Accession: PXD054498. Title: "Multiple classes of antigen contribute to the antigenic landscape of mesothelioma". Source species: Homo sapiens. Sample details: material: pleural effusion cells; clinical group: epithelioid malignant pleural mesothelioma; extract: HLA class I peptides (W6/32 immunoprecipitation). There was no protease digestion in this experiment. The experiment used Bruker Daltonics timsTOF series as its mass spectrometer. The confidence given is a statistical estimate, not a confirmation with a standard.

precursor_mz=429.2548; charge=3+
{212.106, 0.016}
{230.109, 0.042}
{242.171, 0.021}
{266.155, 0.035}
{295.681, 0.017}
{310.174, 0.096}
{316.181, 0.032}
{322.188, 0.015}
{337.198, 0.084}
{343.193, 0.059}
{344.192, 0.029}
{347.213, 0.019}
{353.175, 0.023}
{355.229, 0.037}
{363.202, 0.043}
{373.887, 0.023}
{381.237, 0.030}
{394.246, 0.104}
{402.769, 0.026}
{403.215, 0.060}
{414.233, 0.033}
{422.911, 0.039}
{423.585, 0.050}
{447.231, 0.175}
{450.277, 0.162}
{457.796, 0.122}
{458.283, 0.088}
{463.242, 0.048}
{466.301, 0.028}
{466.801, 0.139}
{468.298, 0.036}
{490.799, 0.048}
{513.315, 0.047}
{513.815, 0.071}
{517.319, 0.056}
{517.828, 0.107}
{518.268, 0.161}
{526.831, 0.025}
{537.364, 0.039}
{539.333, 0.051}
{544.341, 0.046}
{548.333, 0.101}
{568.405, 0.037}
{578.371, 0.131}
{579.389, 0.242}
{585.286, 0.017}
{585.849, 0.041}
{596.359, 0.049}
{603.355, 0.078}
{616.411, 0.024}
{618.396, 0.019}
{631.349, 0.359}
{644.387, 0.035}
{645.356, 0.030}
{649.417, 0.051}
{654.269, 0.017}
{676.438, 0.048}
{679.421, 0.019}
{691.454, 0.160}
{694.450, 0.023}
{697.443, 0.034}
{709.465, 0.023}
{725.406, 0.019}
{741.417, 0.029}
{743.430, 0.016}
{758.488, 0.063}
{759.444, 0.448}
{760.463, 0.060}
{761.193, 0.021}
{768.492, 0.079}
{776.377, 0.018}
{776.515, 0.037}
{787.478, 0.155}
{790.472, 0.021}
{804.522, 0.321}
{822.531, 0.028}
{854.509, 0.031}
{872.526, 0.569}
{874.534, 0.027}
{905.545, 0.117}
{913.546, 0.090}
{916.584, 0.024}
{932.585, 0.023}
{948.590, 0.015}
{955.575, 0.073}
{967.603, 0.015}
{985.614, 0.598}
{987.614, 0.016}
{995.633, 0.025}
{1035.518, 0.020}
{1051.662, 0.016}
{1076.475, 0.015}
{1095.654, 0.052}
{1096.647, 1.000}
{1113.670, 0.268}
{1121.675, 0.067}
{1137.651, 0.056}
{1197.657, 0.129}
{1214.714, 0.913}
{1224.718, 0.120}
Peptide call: ATQLLKLAHKY
Posterior probability: 99%
Chemical formula: C60H100N16O15
Mass error: -10.0 ppm
Share of listed intensity explained: 55%
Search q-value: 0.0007
Protein match: Large ribosomal subunit protein eL8 (RPL7A, P62424)
Position in protein: 92-102
Precursor neutral mass: 1284.743 Da
Order taken from the database: K10-Y11
Ions assigned:
| m/z | ion |
|---|---|
| 310.174 | y2 |
| 447.231 | y3 |
| 518.268 | y4 |
| 631.349 | y5 |
| 316.181 | y5++ |
| 759.444 | y6 |
| 872.526 | y7 |
| 985.614 | y8 |
| 1113.670 | y9 |
| 1214.714 | y10 |
| 414.233 | b4 |
| 768.492 | b7 |
| 1096.647 | y9-NH3 |
| 423.585 | parent-NH3+++ |
| 230.109 | int(TQ) |
| 266.155 | int(HK) |
| 322.188 | int(LAH) |
| 337.198 | int(AHK) |
| 343.193 | int(TQL) |
| 355.229 | int(QLL) |
| 450.277 | int(KLAH) |
| 344.192 | int(TQL) isotope |